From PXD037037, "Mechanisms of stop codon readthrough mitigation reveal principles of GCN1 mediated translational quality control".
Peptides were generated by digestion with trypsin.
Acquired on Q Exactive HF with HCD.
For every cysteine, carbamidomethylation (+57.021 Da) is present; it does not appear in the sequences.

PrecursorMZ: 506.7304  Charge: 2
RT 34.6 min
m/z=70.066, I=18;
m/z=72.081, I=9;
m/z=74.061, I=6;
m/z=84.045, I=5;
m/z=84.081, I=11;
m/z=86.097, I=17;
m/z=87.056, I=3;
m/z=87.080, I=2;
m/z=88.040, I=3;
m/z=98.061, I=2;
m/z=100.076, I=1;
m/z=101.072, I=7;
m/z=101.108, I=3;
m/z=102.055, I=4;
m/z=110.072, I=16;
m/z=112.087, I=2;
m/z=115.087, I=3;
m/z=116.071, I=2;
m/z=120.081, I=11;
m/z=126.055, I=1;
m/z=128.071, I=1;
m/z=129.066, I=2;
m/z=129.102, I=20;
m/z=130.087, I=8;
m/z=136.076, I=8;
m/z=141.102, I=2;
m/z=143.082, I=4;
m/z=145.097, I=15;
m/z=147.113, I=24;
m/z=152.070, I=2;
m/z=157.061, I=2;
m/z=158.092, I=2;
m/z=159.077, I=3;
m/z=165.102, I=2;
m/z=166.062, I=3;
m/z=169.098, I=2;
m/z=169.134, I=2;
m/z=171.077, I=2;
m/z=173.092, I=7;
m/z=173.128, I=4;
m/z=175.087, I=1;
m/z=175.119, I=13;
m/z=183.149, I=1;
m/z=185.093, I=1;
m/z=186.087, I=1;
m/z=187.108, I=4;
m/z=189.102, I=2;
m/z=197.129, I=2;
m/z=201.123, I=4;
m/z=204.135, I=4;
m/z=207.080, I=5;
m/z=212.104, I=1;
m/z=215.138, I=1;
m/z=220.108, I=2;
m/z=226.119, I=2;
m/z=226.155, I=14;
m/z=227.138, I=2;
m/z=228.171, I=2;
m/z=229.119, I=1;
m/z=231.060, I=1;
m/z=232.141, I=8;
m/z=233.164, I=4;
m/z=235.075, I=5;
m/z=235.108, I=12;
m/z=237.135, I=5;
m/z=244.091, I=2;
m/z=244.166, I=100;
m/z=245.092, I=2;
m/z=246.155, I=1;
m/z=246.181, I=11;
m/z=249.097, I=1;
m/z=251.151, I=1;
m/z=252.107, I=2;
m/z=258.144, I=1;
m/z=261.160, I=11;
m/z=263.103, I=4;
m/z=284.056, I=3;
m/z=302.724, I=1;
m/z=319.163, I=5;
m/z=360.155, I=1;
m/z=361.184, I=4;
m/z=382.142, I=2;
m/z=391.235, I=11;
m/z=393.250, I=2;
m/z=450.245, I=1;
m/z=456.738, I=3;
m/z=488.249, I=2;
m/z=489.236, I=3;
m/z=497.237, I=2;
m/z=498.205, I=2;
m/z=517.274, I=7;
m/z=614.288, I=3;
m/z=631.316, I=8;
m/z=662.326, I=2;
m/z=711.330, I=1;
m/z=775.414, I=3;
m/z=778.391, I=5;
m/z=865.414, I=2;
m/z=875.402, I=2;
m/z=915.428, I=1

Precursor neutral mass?
Result 1011.446 Da; calc: (m/z − 1.00728) × 2.

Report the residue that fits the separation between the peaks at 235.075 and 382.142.
The step is 147.067; phenylalanine (F) has residue mass 147.068 and matches it.

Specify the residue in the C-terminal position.
Arginine [R].

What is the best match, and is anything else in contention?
{"M(ox)SFNGVEGR": "very high, 99%"}

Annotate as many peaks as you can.
m/z 72.081: Imm-V
m/z 84.045: Imm-E-18
m/z 87.056: Imm-N
m/z 102.055: Imm-E
m/z 112.087: Imm-R-17
m/z 120.081: Imm-F
m/z 158.092: y1-17
m/z 171.077: b2-64
m/z 175.119: y1
m/z 207.080: a2
m/z 232.141: y2
m/z 235.075: b2
m/z 361.184: y3
m/z 382.142: b3
m/z 517.274: y5
m/z 614.288: y6-17
m/z 631.316: y6
m/z 778.391: y7
m/z 865.414: y8

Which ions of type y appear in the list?
y1, y2, y3, y5, y6, y7 and y8.

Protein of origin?
Fatty acid-binding protein homolog 1 (lbp-1, Q20223, Caenorhabditis elegans), residues 144 to 152.